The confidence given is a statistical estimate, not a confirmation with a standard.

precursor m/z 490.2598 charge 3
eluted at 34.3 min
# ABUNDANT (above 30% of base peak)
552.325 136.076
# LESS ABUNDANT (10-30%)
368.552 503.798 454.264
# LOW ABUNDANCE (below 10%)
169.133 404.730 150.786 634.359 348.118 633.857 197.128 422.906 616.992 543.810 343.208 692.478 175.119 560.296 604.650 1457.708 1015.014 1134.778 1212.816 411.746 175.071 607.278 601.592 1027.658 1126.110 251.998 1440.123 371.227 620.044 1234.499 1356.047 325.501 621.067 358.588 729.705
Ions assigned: 136.076 imm. Y, 169.133 int(PV-CO), 175.071 a2, 175.119 y1, 197.128 int(PV), 343.208 y3, 348.118 b3-H2O, 368.552 y10(3+), 371.227 int(VVAT), 404.730 y7(2+), 422.906 y11(3+), 454.264 y8(2+), 503.798 y9(2+), 543.810 y10-NH3(2+), 552.325 y10(2+), 633.857 y11(2+), 634.359 y11(2+) isotope
Peptide matches:
  DSYPVVATHRPAR, confident
Modifications: none | Formula: C64H101N21O19 | Monoisotopic mass: 1467.7583 Da | Precursor error: -0.5 ppm | Cleavages seen: 7 of 12 | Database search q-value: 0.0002 | Protein's organism: Chlamydomonas reinhardtii | Neutral mass: 1467.758 Da | Order not shown by the fragments: D1-S2, A7-R10, P11-A12

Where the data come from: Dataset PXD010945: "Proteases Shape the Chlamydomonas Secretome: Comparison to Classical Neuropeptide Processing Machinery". Species of origin: Chlamydomonas reinhardtii. Experimental condition: material: soluble secretome of mating gametes; extract: SDS-PAGE gel slice, tryptic digest. Enzyme used for proteolysis: trypsin. The experiment used Orbitrap Fusion as its mass spectrometer.